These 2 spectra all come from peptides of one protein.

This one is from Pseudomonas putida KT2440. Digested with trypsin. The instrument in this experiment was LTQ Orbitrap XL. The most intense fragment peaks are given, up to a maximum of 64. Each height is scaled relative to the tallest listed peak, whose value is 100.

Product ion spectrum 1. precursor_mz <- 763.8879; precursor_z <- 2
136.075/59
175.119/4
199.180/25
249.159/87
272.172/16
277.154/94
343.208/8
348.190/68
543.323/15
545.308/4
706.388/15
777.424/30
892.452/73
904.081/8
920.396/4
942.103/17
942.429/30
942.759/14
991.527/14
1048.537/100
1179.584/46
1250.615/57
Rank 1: LYAMGVDAYSLAPR
Estimated probability: 0.99
Annotated peaks:
175.12 y1
272.17 y2
343.21 y3
543.32 y5
706.39 y6
777.42 y7
892.45 y8
991.53 y9
1048.54 y10
1179.58 y11
1250.62 y12
277.15 b2
348.19 b3
249.16 a2
136.08 immonium Y

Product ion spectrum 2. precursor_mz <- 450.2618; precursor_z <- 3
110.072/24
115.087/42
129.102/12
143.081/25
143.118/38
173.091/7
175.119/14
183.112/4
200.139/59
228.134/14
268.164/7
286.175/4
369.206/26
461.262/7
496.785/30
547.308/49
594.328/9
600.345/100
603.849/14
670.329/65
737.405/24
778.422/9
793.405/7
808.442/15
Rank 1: AALTALAHPSLQR
Estimated probability: 0.99
Annotated peaks:
175.12 y1
600.35 y5
737.41 y6
369.21 y6++
808.44 y7
461.26 y8++
496.79 y9++
547.31 y10++
603.85 y11++
143.08 b2
115.09 a2
173.09 int(TA)
268.16 int(ALT-H2O)
286.18 int(ALT)
110.07 immonium H

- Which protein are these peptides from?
  Lipoprotein (PP_1325, Q88N87).

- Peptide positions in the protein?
  AALTALAHPSLQR (111-123), LYAMGVDAYSLAPR (543-556).

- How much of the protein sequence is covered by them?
  Residue count: 27 covered of 605 total (4%).